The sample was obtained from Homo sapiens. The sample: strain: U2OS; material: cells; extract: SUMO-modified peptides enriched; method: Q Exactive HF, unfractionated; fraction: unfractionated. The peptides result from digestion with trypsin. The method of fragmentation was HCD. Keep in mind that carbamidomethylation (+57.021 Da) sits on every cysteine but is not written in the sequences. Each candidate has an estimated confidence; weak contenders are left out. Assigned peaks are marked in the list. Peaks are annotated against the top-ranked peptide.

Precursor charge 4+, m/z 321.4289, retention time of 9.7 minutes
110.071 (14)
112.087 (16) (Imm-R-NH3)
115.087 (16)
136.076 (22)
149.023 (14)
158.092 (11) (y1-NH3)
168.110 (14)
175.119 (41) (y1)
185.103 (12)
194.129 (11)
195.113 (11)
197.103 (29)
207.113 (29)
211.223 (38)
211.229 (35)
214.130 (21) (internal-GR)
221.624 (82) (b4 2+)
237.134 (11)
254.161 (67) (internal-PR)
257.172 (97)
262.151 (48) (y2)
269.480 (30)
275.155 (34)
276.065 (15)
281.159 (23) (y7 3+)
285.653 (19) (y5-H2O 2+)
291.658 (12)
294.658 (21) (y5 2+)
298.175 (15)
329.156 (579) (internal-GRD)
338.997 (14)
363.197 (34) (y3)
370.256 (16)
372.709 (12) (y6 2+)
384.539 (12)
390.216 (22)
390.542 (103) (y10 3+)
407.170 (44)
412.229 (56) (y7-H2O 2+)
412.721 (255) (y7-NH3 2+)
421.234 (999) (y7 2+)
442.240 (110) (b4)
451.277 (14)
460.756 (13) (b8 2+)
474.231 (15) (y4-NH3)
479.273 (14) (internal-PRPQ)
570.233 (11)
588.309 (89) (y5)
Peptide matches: {"LGRDPRPQTSR": "99%"}
Modified residues: none; Formula: C52H91N21O17; Matched intensity: 82%; Bond coverage: 7 of 10; From protein: Zinc finger and BTB domain-containing protein 2 (ZBTB2, Q8N680); Location: 155-165; Taxon: Homo sapiens; Neutral mass: 1281.686 Da